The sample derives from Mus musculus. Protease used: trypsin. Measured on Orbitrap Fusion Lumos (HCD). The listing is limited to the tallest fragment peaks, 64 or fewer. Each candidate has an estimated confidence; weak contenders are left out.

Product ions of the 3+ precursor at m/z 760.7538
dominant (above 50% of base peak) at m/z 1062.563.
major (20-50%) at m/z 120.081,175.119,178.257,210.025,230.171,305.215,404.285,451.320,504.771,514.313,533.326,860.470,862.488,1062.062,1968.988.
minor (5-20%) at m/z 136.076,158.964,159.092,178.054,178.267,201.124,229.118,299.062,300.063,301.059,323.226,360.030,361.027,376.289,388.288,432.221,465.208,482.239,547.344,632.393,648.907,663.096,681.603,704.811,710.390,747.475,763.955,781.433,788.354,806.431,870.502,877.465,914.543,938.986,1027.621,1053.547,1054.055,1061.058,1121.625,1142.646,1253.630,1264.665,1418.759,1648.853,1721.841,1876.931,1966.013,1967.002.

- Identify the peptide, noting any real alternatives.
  {"[TMTpro]-VEVTEFEDIK[TMTpro]SGYR": "99%"}

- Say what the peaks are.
  y1+ +R (175.119), y4+ +SGY (482.239), y5+ +K[TMTpro] (914.543), y6+ +I (1027.621), y6++ (514.313), y7+ +D (1142.646), y9+ +FE (1418.759), y11+ +TE (1648.853), y13+ +EV (1876.931), y13++ (938.986), b1+ +[TMTpro]-V (404.285), b2+ +E (533.326), b3+ +V (632.393), b5+ +TE (862.488), b8+ +FED (1253.630), b13++ (1053.547), y4-NH3+ (465.208), a1+ (376.289), imm. F (120.081), imm. Y (136.076), whole tag (305.215), b13++ 13C (1054.055)